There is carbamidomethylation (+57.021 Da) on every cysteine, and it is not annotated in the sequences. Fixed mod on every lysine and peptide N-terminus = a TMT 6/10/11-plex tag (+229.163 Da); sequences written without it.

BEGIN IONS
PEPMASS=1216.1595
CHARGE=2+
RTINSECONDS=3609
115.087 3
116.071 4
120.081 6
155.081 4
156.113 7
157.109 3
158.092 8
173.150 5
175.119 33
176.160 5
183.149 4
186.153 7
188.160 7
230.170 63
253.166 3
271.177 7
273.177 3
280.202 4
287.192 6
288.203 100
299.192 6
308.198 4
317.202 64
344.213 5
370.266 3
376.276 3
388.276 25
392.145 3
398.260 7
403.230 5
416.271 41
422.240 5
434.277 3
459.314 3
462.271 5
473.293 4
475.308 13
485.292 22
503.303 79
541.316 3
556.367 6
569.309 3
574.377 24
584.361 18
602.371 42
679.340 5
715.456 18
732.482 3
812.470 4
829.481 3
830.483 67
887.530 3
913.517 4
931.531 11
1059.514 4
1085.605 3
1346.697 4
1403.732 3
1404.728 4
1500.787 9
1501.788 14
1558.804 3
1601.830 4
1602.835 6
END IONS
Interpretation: SVSVLDTPGPPINFVFEDIR
Estimated confidence: 0.99
Modifications: only the fixed ones; Precursor mass error: +1.9 ppm; Share of listed intensity explained: 87%; Taxon: Mus musculus; Precursor neutral mass: 2430.304 Da; Specificity: one end was not made by the enzyme; Order taken from the database: P10-V15, F16-E17
Identified fragments: [(120.081, "immonium F"), (155.081, "int(PG)"), (157.109, "y1-H2O+"), (158.092, "y1-NH3+"), (175.119, "y1+"), (230.170, "tag ion"), (271.177, "y2-NH3+"), (288.203, "y2+"), (308.198, "int(PPI)"), (317.202, "b1+"), (388.276, "a2+"), (392.145, "int(FED)"), (398.260, "b2-H2O+"), (403.230, "y3+"), (416.271, "b2+"), (422.240, "int(PPIN)"), (462.271, "int(PGPPI)"), (475.308, "a3+"), (485.292, "b3-H2O+"), (503.303, "b3+"), (569.309, "int(PPINF)"), (574.377, "a4+"), (584.361, "b4-H2O+"), (602.371, "b4+"), (679.340, "y5+"), (715.456, "b5+"), (812.470, "b6-H2O+"), (830.483, "b6+"), (913.517, "b7-H2O+"), (931.531, "b7+"), (1085.605, "b9+"), (1403.732, "y12+"), (1404.728, "y12+ 13C"), (1500.787, "y13+"), (1501.788, "y13+ 13C"), (1601.830, "y14+"), (1602.835, "y14+ 13C")]

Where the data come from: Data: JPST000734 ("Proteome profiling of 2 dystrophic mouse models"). The origin of the sample is Mus musculus. Sample details: strain: C57BL/6 background; material: tibialis anterior muscle; health: mixed: healthy and Duchenne muscular dystrophy models; time: 80 weeks of age; multiplexed genotypes: wild type, mdx, mdx52 (3 mice each); fraction: IEF fraction 18. Proteolysis: trypsin. Peptides were fragmented with HCD and the spectra were recorded on Q Exactive.